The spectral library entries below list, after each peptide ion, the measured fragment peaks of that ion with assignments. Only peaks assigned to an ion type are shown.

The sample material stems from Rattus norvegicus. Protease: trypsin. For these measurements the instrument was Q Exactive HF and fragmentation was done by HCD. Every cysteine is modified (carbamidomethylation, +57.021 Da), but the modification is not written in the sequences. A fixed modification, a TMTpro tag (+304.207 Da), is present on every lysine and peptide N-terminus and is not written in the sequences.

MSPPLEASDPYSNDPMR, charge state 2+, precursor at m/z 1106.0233
136.076=2 "immonium Y"
157.097=2 "internal SP-CO"
158.092=3 "y1-NH3"
175.119=27 "y1"
183.149=3 "internal PL-CO"
185.092=2 "internal SP"
201.106=5 "internal PM-CO"
211.144=2 "internal PL"
229.101=5 "internal PM"
233.129=3 "internal PY-CO"
261.124=1 "internal PY"
282.145=2 "internal SPP"
289.133=3 "y2-NH3"
305.214=15 "tag ion"
308.197=2 "internal PPL"
340.186=2 "internal PLE"
385.202=4 "y3-H2O"
386.185=11 "y3-NH3"
403.212=100 "y3"
408.260=15 "a1"
436.255=34 "b1"
437.240=4 "internal PPLE"
495.291=7 "a2"
501.212=2 "y4-NH3"
505.276=5 "b2-H2O"
508.276=2 "internal PPLEA"
523.287=24 "b2"
577.225=4 "internal PYSND"
613.281=2 "internal PLEASD"
620.339=1 "b3"
830.474=2 "b5"
959.515=2 "b6"
961.418=2 "y8-H2O"
962.403=2 "y8-NH3"
979.430=53 "y8"
1181.487=1 "y10"
1232.611=2 "b9"
1688.755=2 "y15"
Certainty: 99%

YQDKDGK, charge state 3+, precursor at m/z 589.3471
136.076=16 "immonium Y"
305.214=66 "tag ion"
440.283=29 "a1"
451.320=42 "y1"
468.277=40 "b1"
508.341=100 "y2"
528.339=9 "y4++"
572.336=8 "b4++"
596.335=16 "b2"
623.368=21 "y3"
629.849=12 "b5++"
711.363=38 "b3"
Certainty: 99%

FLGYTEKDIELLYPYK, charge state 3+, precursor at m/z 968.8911
120.081=36 "immonium F"
136.076=43 "immonium Y"
215.139=7 "internal IE-CO"
233.129=10 "internal YP-CO"
243.134=8 "internal IE"
261.124=6 "internal YP"
305.214=50 "tag ion"
424.288=21 "a1"
451.320=100 "y1"
452.282=41 "b1"
565.367=17 "b2"
614.384=17 "y2"
622.389=13 "b3"
711.436=84 "y3"
781.939=24 "b8++"
785.451=13 "b4"
874.499=25 "y4"
903.002=36 "b10++"
959.544=11 "b11++"
Certainty: 99%